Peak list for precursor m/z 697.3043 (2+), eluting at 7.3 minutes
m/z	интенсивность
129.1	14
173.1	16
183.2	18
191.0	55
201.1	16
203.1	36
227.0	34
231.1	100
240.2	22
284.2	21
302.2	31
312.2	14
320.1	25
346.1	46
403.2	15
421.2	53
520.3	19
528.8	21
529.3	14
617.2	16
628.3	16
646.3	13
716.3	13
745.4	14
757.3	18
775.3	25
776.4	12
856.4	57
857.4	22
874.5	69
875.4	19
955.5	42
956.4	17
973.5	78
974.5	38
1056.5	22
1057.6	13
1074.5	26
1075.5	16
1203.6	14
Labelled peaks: 173.1 = y_2-H2O; 191.0 = y_2; 240.2 = b_2-H2O; 302.2 = y_3-H2O; 320.1 = y_3; 403.2 = y_4-H2O; 421.2 = y_4; 520.3 = y_5; 628.3 = b_6-H2O; 646.3 = b_6; 757.3 = b_7-H2O; 775.3 = b_7; 776.4 = b_7 13C; 856.4 = b_8-H2O; 874.5 = b_8; 875.4 = b_8 13C; 955.5 = b_9-H2O; 973.5 = b_9; 974.5 = b_9 13C; 1056.5 = b_10-H2O; 1057.6 = b_10-H2O 13C; 1074.5 = b_10; 1075.5 = b_10 13C; 1203.6 = b_11
Call: EKSDGEEVVTEDG, probability 99%
Modified residues: none | Molecular formula: C55H88N14O28 | Calculated monoisotopic mass: 1392.5892 Da | Precursor error: +3.4 ppm | Explained intensity: 63% | Backbone bonds with an ion: 6 of 12 | Protein match: Large ribosomal subunit protein uL15 (rpl15, A9A598) | Residues: 142-154 | Organism: Nitrosopumilus maritimus | Observed mass: 1392.594 Da

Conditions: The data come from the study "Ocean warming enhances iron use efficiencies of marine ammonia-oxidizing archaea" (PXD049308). Sample organism: Nitrosopumilus maritimus SCM1. Cleaved with trypsin. Run on Orbitrap Fusion. Fragment tolerance: 0.5 m/z.